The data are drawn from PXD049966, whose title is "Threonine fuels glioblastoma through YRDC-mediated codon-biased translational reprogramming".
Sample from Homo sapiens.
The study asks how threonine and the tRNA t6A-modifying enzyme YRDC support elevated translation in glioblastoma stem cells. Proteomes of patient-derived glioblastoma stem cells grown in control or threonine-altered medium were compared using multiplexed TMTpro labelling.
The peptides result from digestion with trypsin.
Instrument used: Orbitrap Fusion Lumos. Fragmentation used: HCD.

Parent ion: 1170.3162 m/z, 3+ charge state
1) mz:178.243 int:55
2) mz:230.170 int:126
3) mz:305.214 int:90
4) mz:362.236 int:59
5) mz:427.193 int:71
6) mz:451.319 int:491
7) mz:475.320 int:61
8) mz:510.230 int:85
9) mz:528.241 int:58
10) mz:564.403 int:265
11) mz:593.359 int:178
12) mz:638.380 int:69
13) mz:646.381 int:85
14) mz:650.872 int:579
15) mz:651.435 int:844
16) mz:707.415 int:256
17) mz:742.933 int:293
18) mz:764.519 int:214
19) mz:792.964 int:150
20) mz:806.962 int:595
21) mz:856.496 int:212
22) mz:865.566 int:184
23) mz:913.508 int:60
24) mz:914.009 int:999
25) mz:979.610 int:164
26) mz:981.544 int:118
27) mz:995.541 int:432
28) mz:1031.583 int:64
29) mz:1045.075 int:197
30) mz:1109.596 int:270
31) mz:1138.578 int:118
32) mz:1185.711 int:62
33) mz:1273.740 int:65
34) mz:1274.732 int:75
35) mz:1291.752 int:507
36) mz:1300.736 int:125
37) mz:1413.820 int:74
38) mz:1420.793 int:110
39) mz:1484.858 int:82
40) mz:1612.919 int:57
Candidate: (tmtpro)-GIYK(tmtpro)DDIAQVDYVEPSQNTISLK(tmtpro)
Certainty: 0.99
Modified residues: a TMTpro tag on the N-terminus, a TMTpro tag on K4 and a TMTpro tag on K23 | Monoisotopic mass: 3507.9283 Da | Mass error: -0.4 ppm | Matched intensity: 91% | Organism: Homo sapiens | Stretches of unproven order: K4-D5, P15-Q17
Ions assigned: 451.319 = y1, 564.403 = y2, 651.435 = y3, 764.519 = y4, 865.566 = y5, 979.610 = y6, 1291.752 = y9, 646.381 = y9++, 1420.793 = y10, 362.236 = b1, 475.320 = b2, 638.380 = b3, 1185.711 = b5, 593.359 = b5++, 1300.736 = b6, 650.872 = b6++, 1413.820 = b7, 707.415 = b7++, 1484.858 = b8, 742.933 = b8++, 1612.919 = b9, 806.962 = b9++, 856.496 = b10++, 914.009 = b11++, 995.541 = b12++, 1045.075 = b13++, 1109.596 = b14++, 1273.740 = y9-H2O, 1274.732 = y9-NH3, 427.193 = internal PSQN, 528.241 = internal PSQNT, 305.214 = cleaved tag